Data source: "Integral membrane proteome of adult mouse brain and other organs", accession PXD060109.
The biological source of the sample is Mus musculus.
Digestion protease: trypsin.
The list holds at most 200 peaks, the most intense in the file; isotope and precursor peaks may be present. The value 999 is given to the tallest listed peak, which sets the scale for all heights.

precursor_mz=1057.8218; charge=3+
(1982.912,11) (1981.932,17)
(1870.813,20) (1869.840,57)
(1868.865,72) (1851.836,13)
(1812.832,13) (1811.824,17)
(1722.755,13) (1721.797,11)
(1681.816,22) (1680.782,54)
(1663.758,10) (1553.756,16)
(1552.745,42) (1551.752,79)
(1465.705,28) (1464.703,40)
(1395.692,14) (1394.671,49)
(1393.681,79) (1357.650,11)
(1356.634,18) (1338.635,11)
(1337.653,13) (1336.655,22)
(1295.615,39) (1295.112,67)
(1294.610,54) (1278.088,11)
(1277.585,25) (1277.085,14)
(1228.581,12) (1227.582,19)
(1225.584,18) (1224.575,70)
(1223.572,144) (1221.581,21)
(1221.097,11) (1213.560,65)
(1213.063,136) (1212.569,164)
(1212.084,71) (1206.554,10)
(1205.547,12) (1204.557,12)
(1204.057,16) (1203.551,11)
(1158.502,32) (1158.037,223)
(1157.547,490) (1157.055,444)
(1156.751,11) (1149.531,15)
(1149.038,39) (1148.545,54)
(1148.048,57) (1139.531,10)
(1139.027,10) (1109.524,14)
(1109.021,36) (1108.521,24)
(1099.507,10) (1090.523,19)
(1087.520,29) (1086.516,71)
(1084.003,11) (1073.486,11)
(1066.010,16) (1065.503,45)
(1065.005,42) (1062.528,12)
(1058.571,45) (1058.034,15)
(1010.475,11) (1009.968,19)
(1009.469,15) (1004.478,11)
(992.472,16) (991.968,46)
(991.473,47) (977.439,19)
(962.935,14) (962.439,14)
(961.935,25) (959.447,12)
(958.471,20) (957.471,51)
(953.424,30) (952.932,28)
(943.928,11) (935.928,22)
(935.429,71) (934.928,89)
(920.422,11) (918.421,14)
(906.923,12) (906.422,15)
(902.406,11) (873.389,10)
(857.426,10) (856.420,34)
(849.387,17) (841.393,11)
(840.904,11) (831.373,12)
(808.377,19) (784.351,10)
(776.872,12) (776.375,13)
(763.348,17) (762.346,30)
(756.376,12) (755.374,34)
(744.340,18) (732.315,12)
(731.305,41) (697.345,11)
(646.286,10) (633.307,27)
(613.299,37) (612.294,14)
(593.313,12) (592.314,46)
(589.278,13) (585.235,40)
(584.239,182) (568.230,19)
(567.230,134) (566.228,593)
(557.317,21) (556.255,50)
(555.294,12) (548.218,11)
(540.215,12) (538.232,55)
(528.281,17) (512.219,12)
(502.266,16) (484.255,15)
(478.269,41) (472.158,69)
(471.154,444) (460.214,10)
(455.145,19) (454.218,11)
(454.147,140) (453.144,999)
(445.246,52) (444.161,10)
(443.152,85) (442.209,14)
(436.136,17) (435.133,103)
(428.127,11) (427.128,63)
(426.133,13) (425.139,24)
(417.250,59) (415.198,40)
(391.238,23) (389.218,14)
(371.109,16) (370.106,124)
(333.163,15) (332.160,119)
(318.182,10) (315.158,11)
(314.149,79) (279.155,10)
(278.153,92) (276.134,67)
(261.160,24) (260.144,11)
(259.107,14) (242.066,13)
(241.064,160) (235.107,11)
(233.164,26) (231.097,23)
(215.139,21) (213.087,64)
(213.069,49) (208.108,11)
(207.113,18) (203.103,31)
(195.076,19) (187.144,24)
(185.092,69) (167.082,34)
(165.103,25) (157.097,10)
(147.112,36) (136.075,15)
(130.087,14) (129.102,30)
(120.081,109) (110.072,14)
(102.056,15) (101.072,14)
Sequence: C(pyrocam)PETLFQPSFIGMESAGIHETTYNSIMK [0.75]
Precursor neutral mass: 3170.444 Da
Ion assignments: 101.072 (immonium Q); 102.056 (immonium E); 110.072 (immonium H); 120.081 (immonium F); 129.102 (y1-H2O); 130.087 (y1-NH3); 136.075 (immonium Y); 147.112 (y1); 157.097 (internal-PS-CO); 167.082 (internal-PS-H2O); 185.092 (internal-PS); 187.144 (internal-TL-CO); 203.103 (internal-TT); 207.113 (internal-SF-CO); 213.069 (a2); 213.087 (internal-ET-H2O); 215.139 (internal-TL); 231.097 (internal-ET); 233.164 (internal-LF-CO); 235.107 (internal-SF); 241.064 (b2); 242.066 (b2 iso1); 260.144 (y2-H2O); 261.160 (internal-LF); 276.134 (internal-FQ); 278.153 (y2); 279.155 (y2 iso1); 314.149 (internal-PSF-H2O); 318.182 (internal-FIG); 332.160 (internal-PSF); 333.163 (internal-PSF iso1); 370.106 (b3); 371.109 (b3 iso1); 389.218 (internal-LFQ); 391.238 (y3); 445.246 (internal-PSFI); 453.144 (b4-H2O); 454.147 (b4-H2O iso1); 471.154 (b4); 472.158 (b4 iso1); 478.269 (y4); 502.266 (internal-PSFIG); 566.228 (b5-H2O); 567.230 (b5-H2O iso1); 568.230 (b5-H2O iso2); 584.239 (b5); 592.314 (y5); 593.313 (y5 iso1); 612.294 (y10++); 633.307 (internal-PSFIGM); 697.345 (y12++); 731.305 (b6); 732.315 (b6 iso1); 755.374 (y6); 756.376 (y6 iso1); 776.375 (y14++); 776.872 (y14++ iso1); 840.904 (y15++); 856.420 (y7); 857.426 (y7 iso1); 906.422 (y16++); 906.923 (y16++ iso1); 934.928 (y17++); 935.429 (y17++ iso1); 935.928 (y17++ iso2); 957.471 (y8); 958.471 (y8 iso1); 991.473 (y18++); 991.968 (y18++ iso1); 992.472 (y18++ iso2); 1065.005 (y19++); 1065.503 (y19++ iso1); 1066.010 (y19++ iso2); 1086.516 (y9); 1087.520 (y9 iso1); 1099.507 (y20-H2O++); 1108.521 (y20++); 1109.021 (y20++ iso1); 1109.524 (y20++ iso2); 1148.048 (y21-H2O++); 1148.545 (y21-H2O++ iso1); 1149.038 (y21-H2O++ iso2); 1149.531 (y21-H2O++ iso3); 1157.055 (y21++); 1157.547 (y21++ iso1); 1212.084 (y22-H2O++); 1212.569 (y22-NH3++); 1213.063 (y22-NH3++ iso1); 1213.560 (y22-NH3++ iso2); 1223.572 (y10); 1224.575 (y10 iso1); 1225.584 (y10 iso2); 1294.610 (y23++); 1295.112 (y23++ iso1); 1295.615 (y23++ iso2); 1336.655 (y11); 1337.653 (y11 iso1); 1393.681 (y12); 1464.703 (y13); 1465.705 (y13 iso1); 1551.752 (y14); 1552.745 (y14 iso1); 1553.756 (y14 iso2); 1663.758 (y15-NH3); 1680.782 (y15); 1811.824 (y16); 1812.832 (y16 iso1); 1851.836 (y17-NH3); 1868.865 (y17); 1981.932 (y18)